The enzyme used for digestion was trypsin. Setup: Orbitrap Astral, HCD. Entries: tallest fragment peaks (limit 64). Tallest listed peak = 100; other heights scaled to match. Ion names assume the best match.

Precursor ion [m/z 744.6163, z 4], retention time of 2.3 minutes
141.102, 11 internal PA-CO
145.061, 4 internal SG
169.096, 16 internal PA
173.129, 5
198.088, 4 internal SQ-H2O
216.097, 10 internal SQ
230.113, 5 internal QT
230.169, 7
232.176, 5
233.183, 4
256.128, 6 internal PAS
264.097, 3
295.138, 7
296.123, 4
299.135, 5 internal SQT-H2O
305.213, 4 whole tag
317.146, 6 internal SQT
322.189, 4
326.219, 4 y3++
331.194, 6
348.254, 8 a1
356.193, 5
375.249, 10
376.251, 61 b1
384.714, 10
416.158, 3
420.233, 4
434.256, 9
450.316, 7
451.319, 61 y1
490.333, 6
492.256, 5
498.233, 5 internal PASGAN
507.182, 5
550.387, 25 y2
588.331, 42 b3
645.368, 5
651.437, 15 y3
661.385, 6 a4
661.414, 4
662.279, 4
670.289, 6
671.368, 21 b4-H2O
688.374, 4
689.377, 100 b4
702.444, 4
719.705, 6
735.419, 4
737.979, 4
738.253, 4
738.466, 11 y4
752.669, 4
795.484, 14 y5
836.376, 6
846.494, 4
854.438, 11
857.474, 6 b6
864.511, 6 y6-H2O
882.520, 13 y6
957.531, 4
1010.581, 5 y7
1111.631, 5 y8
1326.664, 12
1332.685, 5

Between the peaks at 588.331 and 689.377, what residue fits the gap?
The spacing comes out at 101.046. That corresponds to threonine (T), residue mass 101.048.

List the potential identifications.
1. [+304.2071]-APN[+0.9840]TPASGANGDGSM[+15.9949]SQTQSGSTVK[+304.2071] 90%

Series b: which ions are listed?
b1, b3, b4 and b6.

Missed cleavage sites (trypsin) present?
No, none.

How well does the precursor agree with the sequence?
Theoretical m/z = 744.6182, thus error = -2.5 ppm.

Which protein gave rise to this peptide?
Protease 1 (P15636, Achromobacter lyticus), residues 287 to 311.